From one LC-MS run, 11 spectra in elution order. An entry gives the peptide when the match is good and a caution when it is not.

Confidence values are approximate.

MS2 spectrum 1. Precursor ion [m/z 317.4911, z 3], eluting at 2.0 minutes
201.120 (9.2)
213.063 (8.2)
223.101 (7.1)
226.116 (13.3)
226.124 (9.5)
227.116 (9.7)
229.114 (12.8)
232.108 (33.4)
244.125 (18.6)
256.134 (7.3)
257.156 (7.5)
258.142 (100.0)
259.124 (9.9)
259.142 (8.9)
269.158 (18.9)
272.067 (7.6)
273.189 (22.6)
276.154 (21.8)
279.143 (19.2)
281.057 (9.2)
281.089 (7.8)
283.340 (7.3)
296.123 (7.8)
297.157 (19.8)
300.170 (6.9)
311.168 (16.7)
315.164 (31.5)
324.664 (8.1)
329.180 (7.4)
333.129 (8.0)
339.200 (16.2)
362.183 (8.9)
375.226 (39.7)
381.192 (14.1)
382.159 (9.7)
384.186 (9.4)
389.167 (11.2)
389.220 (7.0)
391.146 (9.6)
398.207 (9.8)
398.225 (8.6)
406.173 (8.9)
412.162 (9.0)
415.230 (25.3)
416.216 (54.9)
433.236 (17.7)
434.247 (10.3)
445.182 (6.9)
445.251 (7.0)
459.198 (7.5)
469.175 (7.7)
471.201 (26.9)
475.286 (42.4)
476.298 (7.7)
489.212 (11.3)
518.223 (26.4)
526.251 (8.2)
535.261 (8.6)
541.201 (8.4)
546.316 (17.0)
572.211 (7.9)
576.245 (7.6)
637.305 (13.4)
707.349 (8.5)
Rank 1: DKATC(cam)VEK
Confidence: fairly confident
Other contenders: none in contention
Monoisotopic mass: 949.4539 Da | Protein: Serotransferrin (TF, Q29443) | Observed mass: 949.451 Da | Residues the ladder does not order: D1-K2, E7-K8
Peak identities: b2-H2O at 226.116; b2 at 244.125; y2-H2O at 258.142; y2-NH3 at 259.124; y2 at 276.154; b3-H2O at 297.157; b3 at 315.164; y3 at 375.226; b4-H2O at 398.207; b4 at 416.216; y4-NH3 at 518.223; y4 at 535.261; b5 at 576.245; y6 at 707.349

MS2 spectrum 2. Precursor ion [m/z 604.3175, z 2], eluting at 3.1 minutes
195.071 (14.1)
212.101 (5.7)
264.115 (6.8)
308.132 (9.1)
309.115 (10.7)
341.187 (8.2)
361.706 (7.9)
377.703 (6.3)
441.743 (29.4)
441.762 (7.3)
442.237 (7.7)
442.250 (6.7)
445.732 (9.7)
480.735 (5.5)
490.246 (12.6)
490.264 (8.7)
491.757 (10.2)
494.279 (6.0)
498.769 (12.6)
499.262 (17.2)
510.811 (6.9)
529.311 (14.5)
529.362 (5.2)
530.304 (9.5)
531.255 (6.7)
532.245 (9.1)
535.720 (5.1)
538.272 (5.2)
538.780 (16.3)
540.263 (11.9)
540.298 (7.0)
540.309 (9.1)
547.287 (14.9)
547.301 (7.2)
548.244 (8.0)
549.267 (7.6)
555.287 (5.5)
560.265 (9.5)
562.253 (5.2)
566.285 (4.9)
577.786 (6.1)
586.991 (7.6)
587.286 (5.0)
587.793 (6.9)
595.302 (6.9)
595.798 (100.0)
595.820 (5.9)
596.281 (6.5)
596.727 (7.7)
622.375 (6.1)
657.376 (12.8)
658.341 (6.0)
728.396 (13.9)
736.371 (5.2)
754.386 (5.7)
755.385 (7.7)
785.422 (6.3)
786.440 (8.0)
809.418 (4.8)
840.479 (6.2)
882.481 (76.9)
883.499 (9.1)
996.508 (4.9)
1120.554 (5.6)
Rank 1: NPNPGAQPERK
Confidence: confident
Other contenders: none in contention
Monoisotopic mass: 1206.6105 Da | Observed mass: 1206.620 Da | Residues the ladder does not order: P8-R10
Peak identities: b2 at 212.101; b3-H2O at 308.132; b3-NH3 at 309.115; y8++ at 441.743; y9-NH3++ at 490.246; y9++ at 498.769; y4 at 529.311; b10++ at 531.255; y10-H2O++ at 538.272; y10-NH3++ at 538.780; y10++ at 547.287; precursor-H2O++ at 595.302; precursor-NH3++ at 595.798; y5 at 657.376; y6 at 728.396; y7 at 785.422; y8 at 882.481; y9 at 996.508

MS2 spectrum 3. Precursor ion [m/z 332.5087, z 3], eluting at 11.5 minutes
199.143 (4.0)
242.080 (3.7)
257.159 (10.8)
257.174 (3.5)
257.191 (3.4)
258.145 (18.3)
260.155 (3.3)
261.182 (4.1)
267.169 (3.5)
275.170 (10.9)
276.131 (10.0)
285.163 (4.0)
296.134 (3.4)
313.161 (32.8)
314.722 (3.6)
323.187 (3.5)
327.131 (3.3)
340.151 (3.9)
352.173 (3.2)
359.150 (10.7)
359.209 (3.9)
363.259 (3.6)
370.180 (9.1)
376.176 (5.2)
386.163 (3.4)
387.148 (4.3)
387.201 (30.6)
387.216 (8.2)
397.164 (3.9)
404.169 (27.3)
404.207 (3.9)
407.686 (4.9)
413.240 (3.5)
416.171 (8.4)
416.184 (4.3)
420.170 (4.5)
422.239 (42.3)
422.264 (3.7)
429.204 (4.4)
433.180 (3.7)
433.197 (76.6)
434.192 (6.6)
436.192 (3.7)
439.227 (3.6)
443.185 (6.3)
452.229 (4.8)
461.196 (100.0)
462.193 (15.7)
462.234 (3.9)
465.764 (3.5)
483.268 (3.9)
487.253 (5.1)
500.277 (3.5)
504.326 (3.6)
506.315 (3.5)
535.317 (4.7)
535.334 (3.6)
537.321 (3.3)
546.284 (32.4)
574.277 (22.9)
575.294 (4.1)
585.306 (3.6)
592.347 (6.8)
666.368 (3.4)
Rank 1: RSC(cam)GLFQK
Confidence: confident
Other contenders: none in contention
Monoisotopic mass: 994.5018 Da | Observed mass: 994.504 Da | Residues the ladder does not order: R1-C3, Q7-K8
Peak identities: y2-H2O at 257.159; y2-NH3 at 258.145; y2 at 275.170; b6-H2O++ at 352.173; a3 at 376.176; b3-H2O at 386.163; b3-NH3 at 387.148; b3 at 404.169; y3 at 422.239; a4 at 433.197; b4-H2O at 443.185; b4 at 461.196; y4 at 535.317; a5 at 546.284; b5 at 574.277; y5 at 592.347

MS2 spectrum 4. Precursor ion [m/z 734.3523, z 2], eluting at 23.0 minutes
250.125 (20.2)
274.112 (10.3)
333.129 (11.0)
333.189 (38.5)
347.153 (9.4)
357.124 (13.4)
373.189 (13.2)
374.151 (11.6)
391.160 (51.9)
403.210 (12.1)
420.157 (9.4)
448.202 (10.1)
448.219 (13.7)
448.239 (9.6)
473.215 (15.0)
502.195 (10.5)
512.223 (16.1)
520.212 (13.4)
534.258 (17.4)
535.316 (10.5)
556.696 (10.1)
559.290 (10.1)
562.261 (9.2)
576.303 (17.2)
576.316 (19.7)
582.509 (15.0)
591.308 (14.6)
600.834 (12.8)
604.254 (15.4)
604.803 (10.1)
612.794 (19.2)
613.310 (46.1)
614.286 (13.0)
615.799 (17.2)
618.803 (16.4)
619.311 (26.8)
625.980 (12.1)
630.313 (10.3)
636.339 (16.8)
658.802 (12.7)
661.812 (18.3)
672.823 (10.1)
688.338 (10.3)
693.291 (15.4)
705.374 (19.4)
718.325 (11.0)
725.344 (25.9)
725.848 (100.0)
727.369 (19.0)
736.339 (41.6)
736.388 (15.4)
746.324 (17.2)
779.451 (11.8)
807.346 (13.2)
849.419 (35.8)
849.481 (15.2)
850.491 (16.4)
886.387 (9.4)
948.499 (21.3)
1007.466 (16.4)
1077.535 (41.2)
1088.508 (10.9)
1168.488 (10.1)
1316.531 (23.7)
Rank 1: ENFEVLC(cam)KDGTR
Confidence: confident
Other contenders: none in contention
Monoisotopic mass: 1466.6824 Da | Protein: Serotransferrin (TF, Q29443) | Observed mass: 1466.690 Da | Residues the ladder does not order: E1-N2, G10-R12
Peak identities: y3 at 333.189; internal VLC(cam) at 373.189; b3 at 391.160; y4 at 448.219; b4-H2O at 502.195; b4 at 520.212; y5-NH3 at 559.290; y5 at 576.316; y10++ at 612.794; y6-H2O at 718.325; precursor-H2O++ at 725.344; precursor-NH3++ at 725.848; y6 at 736.339; y7 at 849.419; y8 at 948.499; y9 at 1077.535

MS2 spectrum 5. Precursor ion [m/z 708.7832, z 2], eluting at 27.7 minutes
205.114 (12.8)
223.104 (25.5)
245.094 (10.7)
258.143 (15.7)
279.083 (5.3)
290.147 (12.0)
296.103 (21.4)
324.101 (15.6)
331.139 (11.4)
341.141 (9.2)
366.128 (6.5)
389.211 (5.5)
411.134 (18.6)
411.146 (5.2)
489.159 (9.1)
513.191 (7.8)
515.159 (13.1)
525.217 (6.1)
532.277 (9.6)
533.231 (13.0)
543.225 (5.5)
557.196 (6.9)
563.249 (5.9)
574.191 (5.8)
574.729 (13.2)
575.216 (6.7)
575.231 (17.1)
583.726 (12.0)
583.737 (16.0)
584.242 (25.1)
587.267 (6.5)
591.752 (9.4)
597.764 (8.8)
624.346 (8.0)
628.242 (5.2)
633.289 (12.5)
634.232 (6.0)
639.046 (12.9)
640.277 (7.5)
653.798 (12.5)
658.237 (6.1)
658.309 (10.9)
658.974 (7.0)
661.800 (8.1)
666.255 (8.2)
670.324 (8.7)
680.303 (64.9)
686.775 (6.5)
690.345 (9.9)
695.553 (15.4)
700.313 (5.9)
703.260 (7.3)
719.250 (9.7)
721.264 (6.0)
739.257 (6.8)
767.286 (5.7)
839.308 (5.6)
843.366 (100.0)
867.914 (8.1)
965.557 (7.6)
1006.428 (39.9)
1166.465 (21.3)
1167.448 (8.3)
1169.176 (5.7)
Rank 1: SYC(cam)YYFNEDR
Confidence: confident
Other contenders: none in contention
Monoisotopic mass: 1415.5452 Da | Protein: Lithostathine-1-alpha (REG1A, P05451) | Observed mass: 1415.552 Da | Residues the ladder does not order: S1-Y2, N7-E8, D9-R10
Peak identities: a2 at 223.104; y2 at 290.147; internal YC(cam) at 324.101; b3 at 411.134; y4 at 533.231; b4 at 574.191; y8-H2O++ at 574.729; y8-NH3++ at 575.216; y8-H2O++ isotope at 575.231; y8++ at 583.737; internal C(cam)YYF at 634.232; y5 at 680.303; b5-H2O at 719.250; y6 at 843.366; y7 at 1006.428; y8 at 1166.465

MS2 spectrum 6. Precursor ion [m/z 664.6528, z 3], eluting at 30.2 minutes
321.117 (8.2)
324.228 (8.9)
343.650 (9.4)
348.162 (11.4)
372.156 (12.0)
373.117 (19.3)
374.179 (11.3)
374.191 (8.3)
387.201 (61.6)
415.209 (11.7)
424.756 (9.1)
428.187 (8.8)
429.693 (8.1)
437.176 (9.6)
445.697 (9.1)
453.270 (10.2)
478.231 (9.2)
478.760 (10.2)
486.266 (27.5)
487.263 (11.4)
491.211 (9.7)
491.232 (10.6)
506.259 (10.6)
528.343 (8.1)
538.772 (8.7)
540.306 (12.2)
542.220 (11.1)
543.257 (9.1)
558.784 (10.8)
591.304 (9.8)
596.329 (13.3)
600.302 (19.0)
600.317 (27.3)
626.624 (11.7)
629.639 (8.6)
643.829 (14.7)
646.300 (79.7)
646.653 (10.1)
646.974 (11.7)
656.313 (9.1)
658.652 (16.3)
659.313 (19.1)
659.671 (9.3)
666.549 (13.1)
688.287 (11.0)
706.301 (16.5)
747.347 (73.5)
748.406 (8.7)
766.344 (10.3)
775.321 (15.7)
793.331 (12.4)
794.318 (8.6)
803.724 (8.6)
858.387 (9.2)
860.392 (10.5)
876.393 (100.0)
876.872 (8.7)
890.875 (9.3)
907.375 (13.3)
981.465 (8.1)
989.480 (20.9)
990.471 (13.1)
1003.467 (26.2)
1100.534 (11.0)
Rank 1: SGGSTTSQSPLLETC(cam)VPDR
Confidence: confident
Other contenders: none in contention
Monoisotopic mass: 1990.9266 Da | Protein: Prothrombin (F2, P00735) | Observed mass: 1990.937 Da | Residues the ladder does not order: S1-T6, S7-Q8, P10-L11, P17-R19
Peak identities: internal PLL at 324.228; b5-H2O at 372.156; y6++ at 374.179; y3 at 387.201; y7-H2O++ at 429.693; internal PLLE at 453.270; y4 at 486.266; b6 at 491.211; y10-H2O++ at 591.304; y10++ at 600.302; y11++ at 643.829; y5 at 646.300; precursor-H2O+++ at 658.652; b8-H2O at 688.287; b8 at 706.301; y6 at 747.347; b9-H2O at 775.321; b9 at 793.331; y7-H2O at 858.387; y7 at 876.393; y8 at 989.480; b11 at 1003.467

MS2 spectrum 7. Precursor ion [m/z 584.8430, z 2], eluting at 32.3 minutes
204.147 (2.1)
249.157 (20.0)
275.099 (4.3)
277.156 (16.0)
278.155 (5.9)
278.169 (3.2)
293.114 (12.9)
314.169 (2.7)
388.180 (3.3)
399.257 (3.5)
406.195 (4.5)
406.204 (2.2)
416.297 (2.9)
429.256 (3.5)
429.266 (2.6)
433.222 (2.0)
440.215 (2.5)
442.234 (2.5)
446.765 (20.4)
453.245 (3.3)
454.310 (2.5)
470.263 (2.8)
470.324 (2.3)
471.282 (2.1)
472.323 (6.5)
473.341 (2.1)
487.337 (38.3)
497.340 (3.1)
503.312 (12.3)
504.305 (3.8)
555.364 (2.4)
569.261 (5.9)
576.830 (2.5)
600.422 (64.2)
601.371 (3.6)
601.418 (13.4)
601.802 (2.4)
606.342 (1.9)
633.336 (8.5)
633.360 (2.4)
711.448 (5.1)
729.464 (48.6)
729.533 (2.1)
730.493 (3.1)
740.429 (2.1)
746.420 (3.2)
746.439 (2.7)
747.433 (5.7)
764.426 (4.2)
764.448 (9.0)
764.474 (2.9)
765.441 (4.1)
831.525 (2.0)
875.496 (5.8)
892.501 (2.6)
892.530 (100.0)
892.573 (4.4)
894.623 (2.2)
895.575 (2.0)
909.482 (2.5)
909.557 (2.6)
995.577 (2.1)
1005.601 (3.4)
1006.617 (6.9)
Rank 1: HQRM(ox)LKIAR
Confidence: leaning
Other contenders: none in contention
Observed mass: 1167.671 Da
Peak identities: y4 at 487.337; b4 at 569.261; y5 at 600.422; b6-CH4SO at 746.439

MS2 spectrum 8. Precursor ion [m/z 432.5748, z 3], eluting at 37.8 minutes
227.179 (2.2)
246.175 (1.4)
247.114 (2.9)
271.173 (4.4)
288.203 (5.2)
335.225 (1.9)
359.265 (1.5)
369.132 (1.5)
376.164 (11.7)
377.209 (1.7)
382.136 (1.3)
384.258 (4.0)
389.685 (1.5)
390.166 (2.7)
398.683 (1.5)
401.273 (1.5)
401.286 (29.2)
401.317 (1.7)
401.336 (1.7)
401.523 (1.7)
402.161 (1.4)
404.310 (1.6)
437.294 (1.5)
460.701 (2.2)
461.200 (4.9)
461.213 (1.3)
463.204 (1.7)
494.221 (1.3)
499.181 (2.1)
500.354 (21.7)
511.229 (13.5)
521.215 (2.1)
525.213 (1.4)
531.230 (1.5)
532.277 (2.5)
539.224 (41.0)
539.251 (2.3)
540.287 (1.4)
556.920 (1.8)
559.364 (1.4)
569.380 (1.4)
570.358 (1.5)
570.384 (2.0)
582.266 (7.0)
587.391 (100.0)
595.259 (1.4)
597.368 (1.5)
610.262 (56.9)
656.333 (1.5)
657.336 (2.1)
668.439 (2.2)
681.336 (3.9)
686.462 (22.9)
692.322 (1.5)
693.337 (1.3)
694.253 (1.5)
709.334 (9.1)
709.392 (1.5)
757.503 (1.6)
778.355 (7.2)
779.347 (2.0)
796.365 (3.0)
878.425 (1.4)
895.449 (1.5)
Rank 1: (pyro)-QQNNAAVKIQAK
Confidence: fairly confident
Other contenders: none in contention
Monoisotopic mass: 1294.6993 Da | Protein: Leucine-rich repeat- and IQ domain-containing protein 1 (LRRIQ1, Q96JM4) | Observed mass: 1294.703 Da | Residues the ladder does not order: Q1-A5, K8-K12
Peak identities: a5 at 511.229; b5-H2O at 521.215; b5 at 539.224; a6 at 582.266; y5 at 587.391; b6 at 610.262; a7 at 681.336; y6 at 686.462; b7 at 709.334; y7 at 757.503

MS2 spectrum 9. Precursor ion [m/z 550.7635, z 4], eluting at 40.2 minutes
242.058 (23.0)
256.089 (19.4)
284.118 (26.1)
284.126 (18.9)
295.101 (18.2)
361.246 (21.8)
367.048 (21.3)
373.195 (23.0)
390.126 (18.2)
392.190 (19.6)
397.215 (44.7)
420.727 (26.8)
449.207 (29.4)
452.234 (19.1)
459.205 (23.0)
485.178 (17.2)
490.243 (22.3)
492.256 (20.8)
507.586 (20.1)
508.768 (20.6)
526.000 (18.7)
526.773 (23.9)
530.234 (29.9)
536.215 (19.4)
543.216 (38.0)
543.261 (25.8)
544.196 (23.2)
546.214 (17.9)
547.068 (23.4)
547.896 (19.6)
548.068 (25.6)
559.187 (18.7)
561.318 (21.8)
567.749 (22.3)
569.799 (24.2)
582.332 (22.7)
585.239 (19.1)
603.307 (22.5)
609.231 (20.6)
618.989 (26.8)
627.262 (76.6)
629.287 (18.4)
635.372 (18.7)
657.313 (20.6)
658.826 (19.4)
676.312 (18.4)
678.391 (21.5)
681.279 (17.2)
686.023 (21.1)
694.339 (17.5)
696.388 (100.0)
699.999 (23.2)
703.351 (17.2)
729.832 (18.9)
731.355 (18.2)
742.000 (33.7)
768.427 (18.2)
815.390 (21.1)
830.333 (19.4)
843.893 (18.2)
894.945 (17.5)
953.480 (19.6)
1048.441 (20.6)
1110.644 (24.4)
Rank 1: LDDPGEIC(cam)TFQDIPSTHVR
Confidence: tentative
Other contenders: none in contention
Observed mass: 2199.025 Da
Peak identities: y9++ at 526.773; b6 at 627.262; y6 at 696.388

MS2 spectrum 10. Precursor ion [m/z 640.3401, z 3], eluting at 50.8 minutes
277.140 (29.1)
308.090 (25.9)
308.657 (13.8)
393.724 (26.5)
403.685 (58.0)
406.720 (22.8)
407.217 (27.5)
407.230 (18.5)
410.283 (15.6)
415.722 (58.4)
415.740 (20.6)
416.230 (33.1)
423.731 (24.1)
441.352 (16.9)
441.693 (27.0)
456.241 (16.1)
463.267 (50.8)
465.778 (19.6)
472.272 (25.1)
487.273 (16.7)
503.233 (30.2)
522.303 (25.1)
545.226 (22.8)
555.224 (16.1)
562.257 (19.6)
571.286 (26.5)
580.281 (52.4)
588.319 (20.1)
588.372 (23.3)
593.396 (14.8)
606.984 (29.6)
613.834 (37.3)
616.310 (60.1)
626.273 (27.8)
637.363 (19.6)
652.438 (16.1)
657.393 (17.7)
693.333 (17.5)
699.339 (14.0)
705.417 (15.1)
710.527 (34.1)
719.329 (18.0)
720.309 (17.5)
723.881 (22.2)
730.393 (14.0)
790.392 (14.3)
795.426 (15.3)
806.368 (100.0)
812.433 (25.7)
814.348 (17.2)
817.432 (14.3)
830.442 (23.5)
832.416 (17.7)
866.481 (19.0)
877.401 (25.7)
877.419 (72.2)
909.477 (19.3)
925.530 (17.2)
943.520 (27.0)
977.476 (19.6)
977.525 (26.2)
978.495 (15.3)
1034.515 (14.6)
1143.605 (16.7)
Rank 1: IC(cam)TQLLTLVAPEC(cam)SVSK
Confidence: fairly confident
Other contenders: none in contention
Monoisotopic mass: 1917.9904 Da | Protein: Mucin-6 (MUC6, Q6W4X9) | Observed mass: 1917.998 Da | Residues the ladder does not order: I1-Q4, L6-T7, P11-E12, C13-K17
Peak identities: y7++ at 403.685; b4 at 503.233; y5-H2O at 562.257; y5 at 580.281; a5 at 588.319; b5 at 616.310; y7 at 806.368; b7-H2O at 812.433; b7 at 830.442; y8 at 877.401; b8-H2O at 925.530; b8 at 943.520

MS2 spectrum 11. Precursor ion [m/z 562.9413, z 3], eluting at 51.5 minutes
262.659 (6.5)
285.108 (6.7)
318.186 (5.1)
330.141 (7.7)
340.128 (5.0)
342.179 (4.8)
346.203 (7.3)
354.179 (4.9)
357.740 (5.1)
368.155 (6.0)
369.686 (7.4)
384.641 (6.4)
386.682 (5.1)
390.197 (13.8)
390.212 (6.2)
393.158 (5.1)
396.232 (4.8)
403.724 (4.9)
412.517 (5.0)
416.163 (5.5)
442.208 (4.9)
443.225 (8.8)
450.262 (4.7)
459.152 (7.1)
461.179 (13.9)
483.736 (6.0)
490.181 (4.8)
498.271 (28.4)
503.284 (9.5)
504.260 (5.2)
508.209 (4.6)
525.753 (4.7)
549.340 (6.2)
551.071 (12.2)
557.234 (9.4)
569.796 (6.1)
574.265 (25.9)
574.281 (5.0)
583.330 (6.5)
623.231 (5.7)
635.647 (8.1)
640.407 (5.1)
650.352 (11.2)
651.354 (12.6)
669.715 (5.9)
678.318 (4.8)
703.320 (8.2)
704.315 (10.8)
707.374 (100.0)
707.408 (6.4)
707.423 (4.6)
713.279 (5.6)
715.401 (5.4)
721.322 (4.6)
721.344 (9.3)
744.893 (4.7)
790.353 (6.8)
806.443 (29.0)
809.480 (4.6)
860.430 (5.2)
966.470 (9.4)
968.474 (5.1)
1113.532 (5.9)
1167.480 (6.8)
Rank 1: ITNNMFC(cam)VGFLEGGK
Confidence: confident
Other contenders: none in contention
Monoisotopic mass: 1685.7905 Da | Protein: Trypsin-2 (PRSS2, P07478) | Observed mass: 1685.802 Da | Residues the ladder does not order: I1-N4, E12-K15
Peak identities: internal TNN at 330.141; y4 at 390.197; internal NMF at 393.158; y8++ at 403.724; b4 at 443.225; internal TNNM at 461.179; y9++ at 483.736; y5 at 503.284; b5-NH3 at 557.234; b5 at 574.265; y6 at 650.352; b6-H2O at 703.320; b6-NH3 at 704.315; y7 at 707.374; b6 at 721.344; y8 at 806.443; y9 at 966.470; y10 at 1113.532; b10-NH3 at 1167.480

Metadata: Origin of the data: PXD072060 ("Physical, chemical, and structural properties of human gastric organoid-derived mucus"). The study covers Homo sapiens and Sus scrofa domesticus. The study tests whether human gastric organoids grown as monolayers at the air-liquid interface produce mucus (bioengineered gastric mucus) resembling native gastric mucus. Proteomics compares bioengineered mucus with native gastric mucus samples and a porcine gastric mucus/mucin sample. The sample: material: bioengineered gastric mucus (organoid air-liquid interface monolayer); strain: gastric organoid. The proteins underwent trypsin digestion. Acquisition was done on Bruker Daltonics timsTOF series.